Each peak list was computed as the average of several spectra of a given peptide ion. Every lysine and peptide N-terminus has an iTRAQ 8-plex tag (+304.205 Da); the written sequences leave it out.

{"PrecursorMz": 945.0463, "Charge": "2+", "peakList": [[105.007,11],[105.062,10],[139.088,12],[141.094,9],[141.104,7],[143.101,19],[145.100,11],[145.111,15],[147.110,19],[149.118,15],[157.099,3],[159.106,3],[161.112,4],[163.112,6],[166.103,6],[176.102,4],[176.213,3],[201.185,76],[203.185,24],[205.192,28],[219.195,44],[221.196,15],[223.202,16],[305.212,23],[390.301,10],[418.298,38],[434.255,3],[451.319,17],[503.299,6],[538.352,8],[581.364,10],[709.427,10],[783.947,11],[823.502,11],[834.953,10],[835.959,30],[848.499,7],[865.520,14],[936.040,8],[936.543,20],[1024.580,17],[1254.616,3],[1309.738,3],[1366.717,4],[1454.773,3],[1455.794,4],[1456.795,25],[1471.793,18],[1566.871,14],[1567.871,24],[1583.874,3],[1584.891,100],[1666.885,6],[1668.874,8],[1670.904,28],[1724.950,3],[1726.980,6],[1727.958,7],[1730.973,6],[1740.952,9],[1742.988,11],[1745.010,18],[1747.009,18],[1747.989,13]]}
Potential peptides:
#1 IYQRPFGGQSK (confidence 99%)
Modifications: only the fixed ones | Formula: C72[13C]14H137N23[15N]2O22 | Source protein: Succinate dehydrogenase flavoprotein subunit (sdhA, P0AC41) | Residues: 114-124 | Species: Escherichia coli | Residues whose order the peaks leave open: P5-Q9
Identified fragments: tag ion = 305.212 | a1 = 390.301 | b1 = 418.298 | y1 = 451.319 | y2 = 538.352 | b2 = 581.364 | b3 = 709.427 | b4-17 = 848.499 | b4 = 865.520 | parent-18^2+ = 936.040 | parent-17^2+ = 936.543 | y7 = 1024.580 | y10-17 = 1454.773 | y10-17 iso1 = 1455.794 | y10 = 1471.793

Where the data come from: Species sampled: Escherichia coli. Ion dissociation was performed by HCD.